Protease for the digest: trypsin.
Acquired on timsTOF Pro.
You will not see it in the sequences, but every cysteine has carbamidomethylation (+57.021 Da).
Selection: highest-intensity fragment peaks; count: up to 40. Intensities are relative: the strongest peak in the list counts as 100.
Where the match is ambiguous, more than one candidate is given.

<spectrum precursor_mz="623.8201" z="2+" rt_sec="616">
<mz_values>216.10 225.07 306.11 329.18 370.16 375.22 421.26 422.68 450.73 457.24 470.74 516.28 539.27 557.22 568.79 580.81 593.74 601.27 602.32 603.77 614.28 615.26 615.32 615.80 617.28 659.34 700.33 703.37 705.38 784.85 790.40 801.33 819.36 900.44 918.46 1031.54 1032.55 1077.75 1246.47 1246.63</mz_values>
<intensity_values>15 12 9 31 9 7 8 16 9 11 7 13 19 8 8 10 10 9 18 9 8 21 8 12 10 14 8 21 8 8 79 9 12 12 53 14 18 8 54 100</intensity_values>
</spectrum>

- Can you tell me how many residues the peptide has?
  Residue count: 11.

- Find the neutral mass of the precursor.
  In daltons, 1245.626, from (m/z − 1.00728) × 2.

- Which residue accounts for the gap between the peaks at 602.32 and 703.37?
  The gap equals 101.05 and corresponds to threonine (T), which has a residue mass of 101.05.

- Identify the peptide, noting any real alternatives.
  SQLQSTNEAIR (very high)

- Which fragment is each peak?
  y5 at 602.32, y6 at 703.37, y7 at 790.40, y8 at 918.46, y9 at 1031.54, y9^2 at 516.28, b2 at 216.10, b3 at 329.18, b4 at 457.24, y8-18 at 900.44, y8-18^2 at 450.73, precursor at 1246.63

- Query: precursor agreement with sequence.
  The m/z should be 623.8229 in theory, so the error is -4.6 ppm.

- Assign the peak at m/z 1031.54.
  m/z 1031.54 = y9; the last 9 residues (LQSTNEAIR), charge 1+.